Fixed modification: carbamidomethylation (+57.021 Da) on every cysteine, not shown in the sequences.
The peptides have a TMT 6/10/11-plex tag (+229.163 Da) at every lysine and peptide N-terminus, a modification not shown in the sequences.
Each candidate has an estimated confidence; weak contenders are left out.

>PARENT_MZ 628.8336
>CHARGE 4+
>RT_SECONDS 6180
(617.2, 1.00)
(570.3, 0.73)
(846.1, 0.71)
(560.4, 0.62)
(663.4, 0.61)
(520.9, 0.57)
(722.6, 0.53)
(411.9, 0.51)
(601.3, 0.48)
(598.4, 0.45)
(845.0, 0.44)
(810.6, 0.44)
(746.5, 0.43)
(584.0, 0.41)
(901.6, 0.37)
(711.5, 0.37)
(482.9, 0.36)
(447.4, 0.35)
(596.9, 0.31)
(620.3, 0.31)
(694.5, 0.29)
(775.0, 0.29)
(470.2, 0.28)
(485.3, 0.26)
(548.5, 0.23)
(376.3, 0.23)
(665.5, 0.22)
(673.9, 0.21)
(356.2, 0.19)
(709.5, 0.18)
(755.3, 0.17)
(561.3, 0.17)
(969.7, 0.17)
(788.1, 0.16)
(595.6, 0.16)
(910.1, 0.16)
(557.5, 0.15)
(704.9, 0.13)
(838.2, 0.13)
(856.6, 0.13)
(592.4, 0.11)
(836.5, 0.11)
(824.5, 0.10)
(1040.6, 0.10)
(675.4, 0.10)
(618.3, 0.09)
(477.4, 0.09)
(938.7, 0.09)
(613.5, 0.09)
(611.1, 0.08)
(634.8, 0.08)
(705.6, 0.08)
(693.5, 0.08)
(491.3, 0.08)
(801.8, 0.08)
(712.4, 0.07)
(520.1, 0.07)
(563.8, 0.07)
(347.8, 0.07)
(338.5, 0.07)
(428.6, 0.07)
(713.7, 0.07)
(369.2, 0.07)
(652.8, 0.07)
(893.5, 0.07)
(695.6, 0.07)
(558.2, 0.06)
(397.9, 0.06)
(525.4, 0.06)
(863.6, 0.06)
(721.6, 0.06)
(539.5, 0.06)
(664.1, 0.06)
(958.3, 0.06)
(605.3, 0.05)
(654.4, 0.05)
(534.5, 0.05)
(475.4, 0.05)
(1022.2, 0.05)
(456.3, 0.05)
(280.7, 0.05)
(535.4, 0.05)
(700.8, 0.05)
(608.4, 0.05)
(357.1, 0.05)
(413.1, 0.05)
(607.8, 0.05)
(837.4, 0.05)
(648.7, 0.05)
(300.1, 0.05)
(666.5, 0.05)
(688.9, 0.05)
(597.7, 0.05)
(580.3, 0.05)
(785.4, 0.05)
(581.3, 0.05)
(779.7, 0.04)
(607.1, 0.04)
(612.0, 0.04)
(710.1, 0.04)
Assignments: 356.2: y6^2+ | 369.2: y3 | 411.9: b5^2+ | 447.4: b6^2+ | 456.3: b2 | 470.2: y4 | 482.9: b7^2+ | 548.5: b8^2+ | 557.5: b3 | 584.0: b9^2+ | 592.4: y10^2+ | 598.4: y5 | 673.9: y11^2+ | 694.5: b4 | 695.6: b4 iso1 | 709.5: y12^2+ | 711.5: y6 | 712.4: y6 iso1 | 722.6: b11^2+ | 775.0: y13^2+ | 788.1: b12^2+ | 810.6: y14^2+ | 824.5: y7 | 845.0: b13^2+ | 846.1: y15^2+ | 893.5: b6 | 901.6: b14^2+ | 910.1: y16^2+ | 938.7: y8 | 969.7: y17-H2O^2+ | 1022.2: b16^2+
Likeliest peptide: IITHQAAMAYNMNLLQTHGR 99%
PTMs: only the fixed ones | Elemental formula: C106[13C]4H179N32[15N]O30S2 | Mass error: +0.5 ppm | Bonds covered: 16 of 19

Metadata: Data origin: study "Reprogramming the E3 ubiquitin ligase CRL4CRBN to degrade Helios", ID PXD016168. The sample was taken from Homo sapiens. Sample details: run type: fraction series; strain: Jurkat; material: cells; health: T-cell acute lymphoblastic leukemia cell line; time: 4 hours; tmt channels: vehicle (DMSO) x3, ALV1 1 µM, ALV2 1 µM; fraction: 16. Cleavage enzyme: trypsin. Acquisition: CID on Orbitrap Fusion Lumos. Fragments were measured at unit resolution, so match them within 0.5 m/z.